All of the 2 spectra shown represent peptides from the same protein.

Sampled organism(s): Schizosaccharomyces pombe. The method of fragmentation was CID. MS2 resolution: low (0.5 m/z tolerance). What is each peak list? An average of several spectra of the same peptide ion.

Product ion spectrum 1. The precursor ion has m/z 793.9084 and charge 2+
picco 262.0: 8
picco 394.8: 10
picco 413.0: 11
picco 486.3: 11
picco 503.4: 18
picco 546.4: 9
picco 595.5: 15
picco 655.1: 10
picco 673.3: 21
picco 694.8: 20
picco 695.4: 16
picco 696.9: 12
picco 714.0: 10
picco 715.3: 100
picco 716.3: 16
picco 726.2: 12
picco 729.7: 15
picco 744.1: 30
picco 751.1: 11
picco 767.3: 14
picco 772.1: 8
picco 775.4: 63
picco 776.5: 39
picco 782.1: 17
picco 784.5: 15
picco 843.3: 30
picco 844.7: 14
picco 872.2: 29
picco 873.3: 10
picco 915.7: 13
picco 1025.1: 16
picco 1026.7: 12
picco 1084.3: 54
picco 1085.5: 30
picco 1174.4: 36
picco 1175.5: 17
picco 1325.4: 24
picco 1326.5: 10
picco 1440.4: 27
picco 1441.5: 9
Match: PTTLMEAKPDQIDK
Estimated confidence: 0.99
Marked peaks:
ion	m/z
y(2)	262.0
b(4)	413.0
b(6)-H2O	655.1
b(6)	673.3
y(12) 2+	694.8
y(6)	715.3
y(6) M+1	716.3
b(7)-H2O	726.2
b(7)	744.1
precursor-H2O 2+	784.5
y(7)	843.3
b(8)	872.2
b(8) M+1	873.3
b(10)	1084.3
b(10) M+1	1085.5
y(10)	1174.4
y(10) M+1	1175.5
b(12)	1325.4
b(12) M+1	1326.5
b(13)	1440.4
b(13) M+1	1441.5

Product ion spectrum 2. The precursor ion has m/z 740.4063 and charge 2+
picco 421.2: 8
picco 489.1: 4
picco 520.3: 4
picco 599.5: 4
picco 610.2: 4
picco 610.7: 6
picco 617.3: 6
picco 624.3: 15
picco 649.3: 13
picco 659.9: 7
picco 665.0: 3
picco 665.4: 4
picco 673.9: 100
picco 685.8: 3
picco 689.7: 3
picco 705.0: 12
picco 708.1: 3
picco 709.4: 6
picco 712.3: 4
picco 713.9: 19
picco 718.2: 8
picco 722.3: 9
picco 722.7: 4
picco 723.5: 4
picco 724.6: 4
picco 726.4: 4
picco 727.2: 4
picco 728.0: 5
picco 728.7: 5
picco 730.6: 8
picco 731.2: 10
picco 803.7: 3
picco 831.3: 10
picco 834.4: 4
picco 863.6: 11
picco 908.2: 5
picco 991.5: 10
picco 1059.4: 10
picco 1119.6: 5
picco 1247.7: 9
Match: LPPIVETLQQQVD
Estimated confidence: 0.99
Marked peaks:
ion	m/z
b(4)	421.2
y(4)	489.1
b(5)	520.3
y(5)	617.3
b(6)	649.3
y(6)-H2O	712.3
a(7)	722.3
precursor-H2O 2+	731.2
y(7)	831.3
b(8)	863.6
b(9)	991.5
y(9)	1059.4
b(10)	1119.6
b(11)	1247.7

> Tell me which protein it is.
NAD-dependent malic enzyme (mae2, P40375).

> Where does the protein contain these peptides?
LPPIVETLQQQVD (44-56), PTTLMEAKPDQIDK (420-433).

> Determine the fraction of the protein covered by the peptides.
The peptides include 27 of the 565 residues of the protein (5%).